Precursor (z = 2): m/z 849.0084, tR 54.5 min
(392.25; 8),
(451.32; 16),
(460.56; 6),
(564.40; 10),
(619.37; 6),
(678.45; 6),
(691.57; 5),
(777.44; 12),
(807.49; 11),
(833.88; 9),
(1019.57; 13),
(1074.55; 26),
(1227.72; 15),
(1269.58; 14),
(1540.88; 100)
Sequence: (tmtpro)-SLNGTIENLK(tmtpro) (confidence 0.99)
Theoretical neutral mass: 1696.0016 Da
Precursor error: +0.4 ppm
Bonds covered: 7 of 9
Organism: Homo sapiens
Neutral mass: 1696.002 Da
Order not shown by the fragments: L2-N3, G4-T5
Assigned peaks:
  392.25 b1
  451.32 y1
  564.40 y2
  619.37 b3
  678.45 y3
  777.44 b5
  807.49 y4
  1019.57 b7

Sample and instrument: Sample from Homo sapiens. Proteolysis was carried out with trypsin. Instrument for these spectra: Q Exactive.